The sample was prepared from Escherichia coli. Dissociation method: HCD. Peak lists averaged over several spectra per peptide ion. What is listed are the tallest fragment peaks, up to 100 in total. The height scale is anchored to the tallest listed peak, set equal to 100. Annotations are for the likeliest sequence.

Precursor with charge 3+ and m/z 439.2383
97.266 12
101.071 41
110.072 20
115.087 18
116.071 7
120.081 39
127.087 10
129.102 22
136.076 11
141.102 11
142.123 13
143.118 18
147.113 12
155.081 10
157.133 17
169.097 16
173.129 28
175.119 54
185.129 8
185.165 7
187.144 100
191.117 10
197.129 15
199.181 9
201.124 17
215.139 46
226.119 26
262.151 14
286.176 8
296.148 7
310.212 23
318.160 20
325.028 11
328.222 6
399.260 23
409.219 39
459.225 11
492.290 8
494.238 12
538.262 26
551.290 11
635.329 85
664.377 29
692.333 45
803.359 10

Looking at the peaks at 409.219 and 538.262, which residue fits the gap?
The interval measures 129.043 and matches glutamate (E), residue mass 129.043.

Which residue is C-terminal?
R = arginine.

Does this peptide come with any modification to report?
No.

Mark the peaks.
ion	m/z
imm Q	101.071
imm F	120.081
int. GP-CO	127.087
int. AP-CO	141.102
int. GP	155.081
int. IA-CO	157.133
int. AP	169.097
y(1)	175.119
int. IA	185.129
a(2)	187.144
b(2)-H2O	197.129
b(2)	215.139
int. PQ	226.119
y(2)	262.151
int. TIA	286.176
b(3)-H2O	310.212
y(5)^2+	318.160
b(3)	328.222
b(4)	399.260
y(3)	409.219
y(8)^2+	459.225
y(4)	538.262
y(10)^2+	551.290
y(6)	692.333
y(7)-NH3	803.359

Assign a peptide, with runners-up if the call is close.
* ITIAPQGPEFSR, confident